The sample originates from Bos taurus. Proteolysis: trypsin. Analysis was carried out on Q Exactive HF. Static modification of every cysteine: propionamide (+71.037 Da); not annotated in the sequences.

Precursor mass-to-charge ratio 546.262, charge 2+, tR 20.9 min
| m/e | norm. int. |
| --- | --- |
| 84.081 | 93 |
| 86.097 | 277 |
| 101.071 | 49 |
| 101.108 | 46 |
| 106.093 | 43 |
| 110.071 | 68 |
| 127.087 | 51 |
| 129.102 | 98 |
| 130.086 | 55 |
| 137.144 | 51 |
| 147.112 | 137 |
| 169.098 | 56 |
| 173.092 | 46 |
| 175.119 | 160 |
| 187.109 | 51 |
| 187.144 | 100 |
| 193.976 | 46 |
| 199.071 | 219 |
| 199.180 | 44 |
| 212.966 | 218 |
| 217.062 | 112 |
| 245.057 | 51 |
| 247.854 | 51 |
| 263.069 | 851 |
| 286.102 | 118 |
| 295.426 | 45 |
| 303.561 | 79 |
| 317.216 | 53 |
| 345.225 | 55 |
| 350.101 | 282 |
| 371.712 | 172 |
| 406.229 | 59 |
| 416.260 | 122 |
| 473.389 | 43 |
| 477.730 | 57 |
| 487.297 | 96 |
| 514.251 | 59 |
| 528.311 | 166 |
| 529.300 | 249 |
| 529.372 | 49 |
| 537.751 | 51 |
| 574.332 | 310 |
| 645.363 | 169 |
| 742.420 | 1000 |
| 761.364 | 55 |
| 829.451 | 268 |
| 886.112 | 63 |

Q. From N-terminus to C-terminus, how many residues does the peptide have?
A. Length: 11 residues.

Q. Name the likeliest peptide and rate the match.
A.
1. M(ox)DSPASAAAVR, 99%

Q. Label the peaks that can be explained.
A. 169.098 internal PA, 175.119 y_1+, 199.071 b_2-CH4SO+, 245.057 b_2-H2O+, 263.069 b_2+, 286.102 b_3-CH4SO+, 345.225 y_3+, 350.101 b_3+, 371.712 y_8++, 406.229 y_9-H2O++, 416.260 y_4+, 487.297 y_5+, 537.751 precursor-NH3++, 574.332 y_6+, 645.363 y_7+, 742.420 y_8+, 829.451 y_9+

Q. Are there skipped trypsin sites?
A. None were missed.

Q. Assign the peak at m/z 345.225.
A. The signal at m/z 345.225 corresponds to y_3+, namely the last 3 residues (AVR), charge 1+.

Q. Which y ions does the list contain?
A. y1, y3, y4, y5, y6, y7, y8 and y9.